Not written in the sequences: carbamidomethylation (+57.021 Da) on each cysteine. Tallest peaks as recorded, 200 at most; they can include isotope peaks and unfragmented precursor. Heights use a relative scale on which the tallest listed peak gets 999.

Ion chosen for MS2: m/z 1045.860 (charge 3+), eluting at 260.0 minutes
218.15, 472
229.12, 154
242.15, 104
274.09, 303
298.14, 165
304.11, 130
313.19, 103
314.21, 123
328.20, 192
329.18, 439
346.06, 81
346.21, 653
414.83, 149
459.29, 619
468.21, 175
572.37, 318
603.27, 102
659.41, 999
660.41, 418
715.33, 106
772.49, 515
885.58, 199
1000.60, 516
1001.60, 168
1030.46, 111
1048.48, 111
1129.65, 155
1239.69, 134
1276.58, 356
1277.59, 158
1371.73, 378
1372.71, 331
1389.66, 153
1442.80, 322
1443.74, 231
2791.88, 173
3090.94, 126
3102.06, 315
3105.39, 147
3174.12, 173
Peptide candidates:
  LSDSTTGADSLLDISSEADQQDLLSLLQAK as its M+1 isotope	0.90
Bonds covered: 12 of 29; Species: Homo sapiens
Peaks accounted for: [(218.15, "y2"), (229.12, "int(LD)"), (242.15, "int(LQ)"), (298.14, "b3-18"), (304.11, "int(DST)"), (313.19, "int(LQA)"), (314.21, "int(SLL)"), (328.20, "y3-18"), (329.18, "y3-17"), (346.21, "y3"), (459.29, "y4"), (572.37, "y5"), (659.41, "y6"), (660.41, "y6 13C"), (715.33, "b8-18"), (772.49, "y7"), (885.58, "y8"), (1000.60, "y9"), (1001.60, "y9 13C"), (1030.46, "b11-18"), (1048.48, "b11"), (1239.69, "y11-17"), (1276.58, "b13"), (1277.59, "b13 13C"), (1371.73, "y12"), (1389.66, "b14")]

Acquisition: Organism: Homo sapiens. Experimental condition: material: ectopic endometriotic stromal cells; method: SILAC spike-in standard, Q Exactive LC-MS/MS. The proteins had been digested by trypsin. The spectra were recorded with HCD fragmentation.